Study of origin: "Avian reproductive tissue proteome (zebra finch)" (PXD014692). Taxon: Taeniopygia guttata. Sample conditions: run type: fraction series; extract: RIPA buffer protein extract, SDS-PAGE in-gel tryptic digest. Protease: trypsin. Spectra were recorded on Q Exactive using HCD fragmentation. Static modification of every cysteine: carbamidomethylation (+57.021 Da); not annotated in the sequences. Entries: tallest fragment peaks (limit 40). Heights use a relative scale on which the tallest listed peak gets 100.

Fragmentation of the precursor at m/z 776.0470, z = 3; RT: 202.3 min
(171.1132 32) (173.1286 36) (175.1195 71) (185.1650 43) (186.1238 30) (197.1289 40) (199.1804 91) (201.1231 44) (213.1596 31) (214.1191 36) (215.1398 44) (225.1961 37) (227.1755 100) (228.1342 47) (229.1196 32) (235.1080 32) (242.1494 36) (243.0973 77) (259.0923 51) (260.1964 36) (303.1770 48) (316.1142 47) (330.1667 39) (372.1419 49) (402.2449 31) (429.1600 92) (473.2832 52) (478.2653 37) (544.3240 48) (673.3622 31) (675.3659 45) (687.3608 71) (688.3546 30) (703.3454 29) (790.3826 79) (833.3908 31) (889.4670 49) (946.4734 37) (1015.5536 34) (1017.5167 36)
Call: TDIFQTVDLFEAK[Formyl]DMAAVQR
Assignment confidence: probable
Other candidates: none found
Modifications: formylation on K13; Molecular formula: C102H160N26O34S; Theoretical neutral mass: 2325.1311 Da; Precursor error: -5.1 ppm; Share of listed intensity explained: 28%; Bonds covered: 10 of 19; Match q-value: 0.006; From protein: Transgelin (TAGLN, B5FXC3); Location: 109-128; Species: Taeniopygia guttata; Measured neutral mass: 2325.119 Da; Residues whose order the peaks leave open: T1-I3, F4-E11
Fragment assignments: y1 at 175.1195, y2 at 303.1770, y3 at 402.2449, y4 at 473.2832, y5 at 544.3240, y6 at 675.3659, y7 at 790.3826, y8 at 946.4734, y9 at 1017.5167, b3 at 330.1667, internal AAV at 242.1494